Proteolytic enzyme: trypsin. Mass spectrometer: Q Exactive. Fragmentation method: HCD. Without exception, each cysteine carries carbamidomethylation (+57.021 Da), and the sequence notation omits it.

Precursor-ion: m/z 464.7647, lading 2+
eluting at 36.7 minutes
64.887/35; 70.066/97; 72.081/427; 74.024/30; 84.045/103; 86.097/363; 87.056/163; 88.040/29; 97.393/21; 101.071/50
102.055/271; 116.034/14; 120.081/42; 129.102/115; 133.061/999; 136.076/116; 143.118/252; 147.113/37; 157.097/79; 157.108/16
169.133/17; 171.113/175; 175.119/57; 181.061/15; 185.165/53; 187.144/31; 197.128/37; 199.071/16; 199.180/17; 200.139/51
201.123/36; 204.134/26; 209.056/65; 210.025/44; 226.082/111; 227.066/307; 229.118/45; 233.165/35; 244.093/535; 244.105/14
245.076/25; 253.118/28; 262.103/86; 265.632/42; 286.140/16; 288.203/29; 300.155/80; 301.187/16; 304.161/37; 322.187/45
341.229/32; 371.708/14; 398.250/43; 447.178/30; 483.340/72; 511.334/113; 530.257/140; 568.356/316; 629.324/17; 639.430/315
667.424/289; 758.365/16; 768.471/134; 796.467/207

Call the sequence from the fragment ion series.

Neutral precursor mass: 927.515 Da, from m/z 464.7647 at charge 2+.

b ions, from the N-terminus, starting at a proton (1.007):
b 341.229: +340.222 = a gap that this step does not resolve
b 398.250: +57.021 = G
b 511.334: +113.084 = L/I
b 568.356: +57.022 = G
b 667.424: +99.068 = V
b 796.467: +129.043 = E
Whole peptide (MH+, less water) minus the last b ion: 114.04 = N

So far the sequence reads [gap 340.222]GLGVEN, with masses in place of the unread parts. Any L could be I.

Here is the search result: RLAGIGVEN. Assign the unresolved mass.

340.222 Da is RLA, whose residues add up to 340.222.
The peptide's calculated mass is 927.514 Da.

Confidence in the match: 0.99
Fragment ions: 133.06 -> y1, 244.09 -> y2-H2O, 72.08 -> V immonium, 86.10 -> L/I immonium, 568.36 -> b6, 639.43 -> a7, 667.42 -> b7, 102.06 -> E immonium, 143.12 -> internal GI-CO, 796.47 -> b8, 171.11 -> internal GI, 87.06 -> N immonium, 768.47 -> a8, 129.10 -> internal GV-CO, 511.33 -> b5, 84.05 -> E-H2O immonium, 262.10 -> y2, 157.10 -> internal GV, 483.34 -> a5, 229.12 -> internal VE, 398.25 -> b4, 201.12 -> internal VE-CO, 341.23 -> b3, 245.08 -> y2-NH3, 286.14 -> internal GVE, 116.03 -> y1-NH3